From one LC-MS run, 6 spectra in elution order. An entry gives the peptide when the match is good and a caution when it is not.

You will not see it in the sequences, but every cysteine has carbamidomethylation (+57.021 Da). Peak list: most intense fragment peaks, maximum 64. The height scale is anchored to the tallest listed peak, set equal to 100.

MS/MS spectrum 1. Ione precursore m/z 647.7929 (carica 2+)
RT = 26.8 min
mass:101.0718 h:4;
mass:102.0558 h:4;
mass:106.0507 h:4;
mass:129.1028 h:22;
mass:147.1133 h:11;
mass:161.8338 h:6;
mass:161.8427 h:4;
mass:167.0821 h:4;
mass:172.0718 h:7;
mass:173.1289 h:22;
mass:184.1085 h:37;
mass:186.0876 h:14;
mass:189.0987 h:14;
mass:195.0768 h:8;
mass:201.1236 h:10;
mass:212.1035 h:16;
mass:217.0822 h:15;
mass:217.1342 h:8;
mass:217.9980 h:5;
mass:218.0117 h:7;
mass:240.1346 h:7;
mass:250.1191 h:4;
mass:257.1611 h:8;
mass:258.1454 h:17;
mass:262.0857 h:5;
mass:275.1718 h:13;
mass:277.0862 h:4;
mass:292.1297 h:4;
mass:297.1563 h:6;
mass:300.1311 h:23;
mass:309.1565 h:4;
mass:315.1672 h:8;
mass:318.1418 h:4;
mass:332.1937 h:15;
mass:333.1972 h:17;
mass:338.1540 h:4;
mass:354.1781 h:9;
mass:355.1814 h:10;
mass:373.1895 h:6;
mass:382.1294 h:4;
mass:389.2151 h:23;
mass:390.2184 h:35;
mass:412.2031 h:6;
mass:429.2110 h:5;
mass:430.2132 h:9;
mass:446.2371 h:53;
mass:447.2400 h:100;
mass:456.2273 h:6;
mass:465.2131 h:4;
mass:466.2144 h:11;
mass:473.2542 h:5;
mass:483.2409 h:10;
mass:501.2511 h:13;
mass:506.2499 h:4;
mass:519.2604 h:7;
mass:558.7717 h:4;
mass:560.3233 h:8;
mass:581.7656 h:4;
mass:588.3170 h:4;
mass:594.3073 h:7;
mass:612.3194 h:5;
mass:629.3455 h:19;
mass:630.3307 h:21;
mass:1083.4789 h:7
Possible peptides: {"NPPFTK[+114.0429]NM[+15.9949]ES": 0.55}
Fragment assignments:
ion	m/z
E immonium	102.06
y1	106.05
a2	184.11
b2-17	195.08
b2	212.10
y2-18	217.08
b3-17	292.13
b3	309.16
y3	382.13
b4	456.23
y9-18(2+)	581.77
y8	1083.48

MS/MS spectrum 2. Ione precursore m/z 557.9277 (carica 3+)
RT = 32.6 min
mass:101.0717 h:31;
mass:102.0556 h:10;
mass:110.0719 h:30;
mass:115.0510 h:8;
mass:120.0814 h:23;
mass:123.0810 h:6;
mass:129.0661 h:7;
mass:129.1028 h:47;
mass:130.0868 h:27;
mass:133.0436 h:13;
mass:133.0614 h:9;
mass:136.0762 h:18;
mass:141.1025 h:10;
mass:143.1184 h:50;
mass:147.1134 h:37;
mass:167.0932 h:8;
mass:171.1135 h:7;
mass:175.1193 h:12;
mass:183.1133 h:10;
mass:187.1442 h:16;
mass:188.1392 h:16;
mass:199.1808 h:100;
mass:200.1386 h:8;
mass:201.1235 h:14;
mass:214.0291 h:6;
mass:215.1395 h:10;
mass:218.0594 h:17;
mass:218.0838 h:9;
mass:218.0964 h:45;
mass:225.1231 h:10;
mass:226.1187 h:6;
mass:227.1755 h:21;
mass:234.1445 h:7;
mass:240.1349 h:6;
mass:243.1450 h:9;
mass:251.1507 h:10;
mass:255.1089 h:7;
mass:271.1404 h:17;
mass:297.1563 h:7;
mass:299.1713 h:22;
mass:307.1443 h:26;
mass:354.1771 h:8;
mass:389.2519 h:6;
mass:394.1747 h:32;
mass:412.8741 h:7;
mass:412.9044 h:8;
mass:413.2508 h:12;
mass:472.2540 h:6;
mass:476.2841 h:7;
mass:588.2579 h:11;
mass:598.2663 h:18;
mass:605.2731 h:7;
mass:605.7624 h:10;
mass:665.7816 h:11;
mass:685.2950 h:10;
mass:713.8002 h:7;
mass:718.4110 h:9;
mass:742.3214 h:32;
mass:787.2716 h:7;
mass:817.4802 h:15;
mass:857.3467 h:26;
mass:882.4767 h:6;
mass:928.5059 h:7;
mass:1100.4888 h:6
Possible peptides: {"ILGCQK[+114.0429]DGSGFSCK selected as M+1": 0.99}
PTMs: a diglycine remnant of ubiquitin on K6
Share of listed intensity explained: 47%
Backbone bonds with an ion: 8 of 13
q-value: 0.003
Fragment assignments:
ion	m/z
Q immonium	101.07
F immonium	120.08
y1-18	129.10
y1-17	130.09
C(cam) immonium	133.04
y1	147.11
a2	199.18
b2	227.18
y2	307.14
y3	394.17
int GCQK[+114.0429]	588.26
y5	598.27
y10-18(2+)	605.27
y10-17(2+)	605.76
y6	685.30
y12-18(2+)	713.80
y7	742.32
y8	857.35

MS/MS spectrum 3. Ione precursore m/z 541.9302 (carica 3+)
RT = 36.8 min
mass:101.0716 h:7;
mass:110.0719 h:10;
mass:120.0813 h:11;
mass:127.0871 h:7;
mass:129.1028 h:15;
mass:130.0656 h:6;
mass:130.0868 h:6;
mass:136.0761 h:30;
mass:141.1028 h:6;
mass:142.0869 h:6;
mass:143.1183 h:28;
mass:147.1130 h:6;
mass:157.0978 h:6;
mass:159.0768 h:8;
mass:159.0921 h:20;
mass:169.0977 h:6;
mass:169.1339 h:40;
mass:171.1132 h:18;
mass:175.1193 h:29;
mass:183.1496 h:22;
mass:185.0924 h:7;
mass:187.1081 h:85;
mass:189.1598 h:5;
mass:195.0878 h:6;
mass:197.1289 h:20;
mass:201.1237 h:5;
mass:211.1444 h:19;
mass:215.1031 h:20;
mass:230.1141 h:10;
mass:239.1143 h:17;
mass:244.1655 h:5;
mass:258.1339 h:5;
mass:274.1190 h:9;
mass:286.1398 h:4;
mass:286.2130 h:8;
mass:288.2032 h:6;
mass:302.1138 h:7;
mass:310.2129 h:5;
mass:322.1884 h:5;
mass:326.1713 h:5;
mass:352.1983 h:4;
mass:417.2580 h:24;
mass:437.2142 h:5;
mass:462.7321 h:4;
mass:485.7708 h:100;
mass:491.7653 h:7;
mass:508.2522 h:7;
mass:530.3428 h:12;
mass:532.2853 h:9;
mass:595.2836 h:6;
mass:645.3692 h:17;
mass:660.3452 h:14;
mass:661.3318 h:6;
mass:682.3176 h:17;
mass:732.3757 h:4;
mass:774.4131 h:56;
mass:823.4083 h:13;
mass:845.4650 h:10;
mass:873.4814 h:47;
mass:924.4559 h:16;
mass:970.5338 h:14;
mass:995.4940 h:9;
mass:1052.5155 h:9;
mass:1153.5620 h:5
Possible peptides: {"DVSPTQAK[+114.0429]SSAFDR selected as M+1": 0.99}
PTMs: a diglycine remnant of ubiquitin on K8
Share of listed intensity explained: 24%
Backbone bonds with an ion: 9 of 13
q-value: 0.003
Fragment assignments:
ion	m/z
Q immonium	101.07
F immonium	120.08
y1	175.12
a2	187.11
b2	215.10
int SPT	286.14
y3	437.21
y7(2+)	462.73
y4	508.25
y5	595.28
y11(2+)	661.33
y6	682.32
y7	924.46
y8	995.49

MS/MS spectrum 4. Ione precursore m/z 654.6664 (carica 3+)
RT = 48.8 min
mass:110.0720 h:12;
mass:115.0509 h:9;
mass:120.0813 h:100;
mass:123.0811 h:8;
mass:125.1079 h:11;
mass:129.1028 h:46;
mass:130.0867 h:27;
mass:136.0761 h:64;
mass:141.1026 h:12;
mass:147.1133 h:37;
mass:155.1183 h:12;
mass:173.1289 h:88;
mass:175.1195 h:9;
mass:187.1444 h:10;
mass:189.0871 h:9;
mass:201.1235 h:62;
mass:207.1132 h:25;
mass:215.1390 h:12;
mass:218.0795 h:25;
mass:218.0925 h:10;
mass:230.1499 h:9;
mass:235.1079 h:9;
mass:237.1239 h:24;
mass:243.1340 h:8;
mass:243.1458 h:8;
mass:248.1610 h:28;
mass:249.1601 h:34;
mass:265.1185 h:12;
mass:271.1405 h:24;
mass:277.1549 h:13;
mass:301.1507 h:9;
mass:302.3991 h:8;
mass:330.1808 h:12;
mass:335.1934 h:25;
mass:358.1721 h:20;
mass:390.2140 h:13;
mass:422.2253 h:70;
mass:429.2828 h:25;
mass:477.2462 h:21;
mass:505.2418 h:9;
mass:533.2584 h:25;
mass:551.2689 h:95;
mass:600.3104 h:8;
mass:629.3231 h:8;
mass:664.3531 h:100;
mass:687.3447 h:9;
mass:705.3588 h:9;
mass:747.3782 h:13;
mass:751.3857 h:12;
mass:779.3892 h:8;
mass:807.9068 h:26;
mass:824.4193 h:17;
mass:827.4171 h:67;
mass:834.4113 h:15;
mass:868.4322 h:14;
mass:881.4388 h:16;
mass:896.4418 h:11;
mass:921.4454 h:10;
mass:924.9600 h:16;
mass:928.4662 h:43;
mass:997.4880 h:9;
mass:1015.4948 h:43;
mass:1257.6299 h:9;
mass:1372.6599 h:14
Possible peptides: {"LSFK[+114.0429]DK[+114.0429]STYIESSTK": 0.90}
PTMs: a diglycine remnant of ubiquitin on K4 and a diglycine remnant of ubiquitin on K6
Error: +1.6 ppm
Share of listed intensity explained: 82%
Backbone bonds with an ion: 14 of 14
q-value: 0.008
Fragment assignments:
ion	m/z
F immonium	120.08
y1-18	129.10
y1-17	130.09
Y immonium	136.08
y1	147.11
a2	173.13
int ST	189.09
b2	201.12
int SF-28	207.11
int IE-28	215.14
y2-18	230.15
int SF	235.11
int TY-28	237.12
int IE	243.13
y2	248.16
int YI-28	249.16
int TY	265.12
int YI	277.15
b3-18	330.18
y3	335.19
int K[+114.0429]D	358.17
int FK[+114.0429]	390.21
y4	422.23
int SFK[+114.0429]	477.25
int FK[+114.0429]D	505.24
y5-18	533.26
y5	551.27
int K[+114.0429]DK[+114.0429]	600.31
y10(2+)	629.32
y6	664.35
b5-18	687.34
b5	705.36
int FK[+114.0429]DK[+114.0429]	747.38
y12(2+)	807.91
y7	827.42
y13(2+)	881.44
y14(2+)	924.96
y8	928.47
y9-18	997.49
y9	1015.49
y10	1257.63
y11	1372.66

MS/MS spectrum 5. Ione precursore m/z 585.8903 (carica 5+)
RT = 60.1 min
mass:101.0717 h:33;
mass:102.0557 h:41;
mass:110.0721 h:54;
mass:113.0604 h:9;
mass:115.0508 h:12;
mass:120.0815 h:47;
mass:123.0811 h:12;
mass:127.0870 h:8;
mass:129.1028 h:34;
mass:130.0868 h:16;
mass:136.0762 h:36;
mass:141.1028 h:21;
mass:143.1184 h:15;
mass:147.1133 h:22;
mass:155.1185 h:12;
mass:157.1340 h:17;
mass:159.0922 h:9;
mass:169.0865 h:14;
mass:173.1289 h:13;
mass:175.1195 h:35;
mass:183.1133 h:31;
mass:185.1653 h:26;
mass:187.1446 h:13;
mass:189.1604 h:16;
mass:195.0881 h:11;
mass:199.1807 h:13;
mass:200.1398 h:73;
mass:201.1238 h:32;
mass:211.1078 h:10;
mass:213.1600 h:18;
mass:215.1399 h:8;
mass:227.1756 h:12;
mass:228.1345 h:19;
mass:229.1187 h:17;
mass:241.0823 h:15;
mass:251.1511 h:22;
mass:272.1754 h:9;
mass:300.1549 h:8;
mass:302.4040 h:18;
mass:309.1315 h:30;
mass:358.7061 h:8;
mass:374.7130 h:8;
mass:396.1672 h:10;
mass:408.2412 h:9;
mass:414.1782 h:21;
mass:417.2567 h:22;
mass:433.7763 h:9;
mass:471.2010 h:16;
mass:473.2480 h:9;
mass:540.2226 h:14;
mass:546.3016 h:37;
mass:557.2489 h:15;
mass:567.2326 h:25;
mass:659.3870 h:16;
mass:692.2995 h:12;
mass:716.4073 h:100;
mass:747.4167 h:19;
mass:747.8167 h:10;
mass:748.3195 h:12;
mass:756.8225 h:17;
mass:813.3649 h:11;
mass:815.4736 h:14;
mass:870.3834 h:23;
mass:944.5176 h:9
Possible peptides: {"NLEEGHSSTVAAHYNELQEVGLEK[+114.0429]R selected as M+1": 0.90}
PTMs: a diglycine remnant of ubiquitin on K24
Share of listed intensity explained: 42%
Backbone bonds with an ion: 9 of 24
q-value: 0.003
Fragment assignments:
ion	m/z
Q immonium	101.07
E immonium	102.06
H immonium	110.07
Y immonium	136.08
y1	175.12
a2	200.14
b2-17	211.11
b2	228.13
int GLE	300.15
y5(2+)	358.71
y6(2+)	408.24
y2	417.26
y3	546.30
y4	659.39
y5	716.41
y6	815.47
b16(2+)	870.38
y7	944.52

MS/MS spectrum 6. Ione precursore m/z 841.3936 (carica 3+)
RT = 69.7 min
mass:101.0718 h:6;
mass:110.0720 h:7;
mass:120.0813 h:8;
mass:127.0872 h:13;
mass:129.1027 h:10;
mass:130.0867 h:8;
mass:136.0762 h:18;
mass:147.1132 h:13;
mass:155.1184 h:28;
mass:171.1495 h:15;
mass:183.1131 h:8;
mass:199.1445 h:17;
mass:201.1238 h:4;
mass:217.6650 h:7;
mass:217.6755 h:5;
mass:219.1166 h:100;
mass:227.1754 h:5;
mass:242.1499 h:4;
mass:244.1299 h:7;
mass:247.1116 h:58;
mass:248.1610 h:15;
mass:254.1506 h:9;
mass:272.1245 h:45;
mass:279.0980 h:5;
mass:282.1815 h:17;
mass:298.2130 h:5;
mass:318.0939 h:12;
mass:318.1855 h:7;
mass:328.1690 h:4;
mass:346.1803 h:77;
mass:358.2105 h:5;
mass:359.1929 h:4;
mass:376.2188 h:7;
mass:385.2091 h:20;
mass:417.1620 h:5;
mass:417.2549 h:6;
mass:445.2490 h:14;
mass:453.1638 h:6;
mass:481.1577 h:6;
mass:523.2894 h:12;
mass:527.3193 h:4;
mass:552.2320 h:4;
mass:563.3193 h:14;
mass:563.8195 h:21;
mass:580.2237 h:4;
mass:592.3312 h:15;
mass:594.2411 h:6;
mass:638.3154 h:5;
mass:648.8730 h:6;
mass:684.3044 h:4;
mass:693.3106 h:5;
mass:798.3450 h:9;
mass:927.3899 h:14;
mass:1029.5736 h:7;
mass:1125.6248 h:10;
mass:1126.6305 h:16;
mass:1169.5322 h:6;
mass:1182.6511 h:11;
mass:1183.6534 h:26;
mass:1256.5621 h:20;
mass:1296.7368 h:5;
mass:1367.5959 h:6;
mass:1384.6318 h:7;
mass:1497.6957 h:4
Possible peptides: {"M[+15.9949]VVVVSDDYLQSK[+114.0429]ECDFQTK selected as M+1": 0.99}
PTMs: oxidation on M1 and a diglycine remnant of ubiquitin on K13
Share of listed intensity explained: 63%
Backbone bonds with an ion: 14 of 19
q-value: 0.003
Fragment assignments:
ion	m/z
Q immonium	101.07
F immonium	120.08
y1-18	129.10
y1-17	130.09
Y immonium	136.08
y1	147.11
int VV-28	171.15
b2-64	183.11
int VV	199.14
a2	219.12
int LQ	242.15
b2	247.11
y2	248.16
int DY	279.10
b3-64	282.18
int VVV	298.21
int SDD	318.09
a3	318.19
b3-18	328.17
b3	346.18
y3-18	358.21
y3-17	359.19
y3	376.22
int VSDD	417.16
a4	417.25
b4	445.25
int SDDY	481.16
y4	523.29
y5	638.32
y10-17(2+)	684.30
y6	798.35
y7	927.39
y8	1169.53
y9	1256.56
y10-17	1367.60
y10	1384.63
y11	1497.70

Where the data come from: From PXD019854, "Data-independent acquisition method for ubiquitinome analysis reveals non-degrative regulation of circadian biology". Organism(s): Homo sapiens. Experimental condition: strain: U2OS; material: cells; treatment: MG132 (proteasome inhibitor); dose: 10 µM; time: 4 h; medium: DMEM with 10% fetal bovine serum; extract: diGly (K-ε-GG) antibody enrichment; fraction: pool P1. Digestion: trypsin. The measurements used Q Exactive as the mass spectrometer and HCD for fragmentation.